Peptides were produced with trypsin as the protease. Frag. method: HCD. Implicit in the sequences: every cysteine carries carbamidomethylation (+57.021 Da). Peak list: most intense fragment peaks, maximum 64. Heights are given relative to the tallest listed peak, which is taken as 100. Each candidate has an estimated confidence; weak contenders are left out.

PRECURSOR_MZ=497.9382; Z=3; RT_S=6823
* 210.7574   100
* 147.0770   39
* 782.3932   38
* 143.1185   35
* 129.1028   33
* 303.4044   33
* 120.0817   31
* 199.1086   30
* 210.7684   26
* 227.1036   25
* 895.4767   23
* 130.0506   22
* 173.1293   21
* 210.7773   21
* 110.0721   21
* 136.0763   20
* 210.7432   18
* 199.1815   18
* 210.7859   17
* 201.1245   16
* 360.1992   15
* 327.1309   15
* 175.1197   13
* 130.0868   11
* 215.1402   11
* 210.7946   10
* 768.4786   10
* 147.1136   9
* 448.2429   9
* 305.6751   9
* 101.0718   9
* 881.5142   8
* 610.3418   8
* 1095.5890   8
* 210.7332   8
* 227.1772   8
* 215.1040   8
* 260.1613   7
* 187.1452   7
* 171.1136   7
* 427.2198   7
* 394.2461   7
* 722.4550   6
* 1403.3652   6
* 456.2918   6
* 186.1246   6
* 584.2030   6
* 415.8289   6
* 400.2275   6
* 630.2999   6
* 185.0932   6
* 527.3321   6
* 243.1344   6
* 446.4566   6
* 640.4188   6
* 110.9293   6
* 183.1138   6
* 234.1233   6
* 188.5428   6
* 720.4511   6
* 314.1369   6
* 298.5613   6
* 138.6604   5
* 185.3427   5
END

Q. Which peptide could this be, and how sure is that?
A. GIPESILGDLHANR
Confidence: 99%

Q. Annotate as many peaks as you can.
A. immonium H (110.0721), a2 (143.1185), b2 (171.1136), y1 (175.1197), y5²⁺ (305.6751), internal-PES (314.1369), y3 (360.1992), internal-IPES (427.2198), y8²⁺ (448.2429), y5 (610.3418), y7 (782.3932), y8 (895.4767), y10 (1095.5890)

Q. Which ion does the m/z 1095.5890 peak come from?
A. The peak at m/z 1095.5890 is the ion y10, which here means the last 10 residues (SILGDLHANR), charge 1+.

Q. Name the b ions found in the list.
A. b2.

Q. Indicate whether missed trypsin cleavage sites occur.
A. No missed cleavages.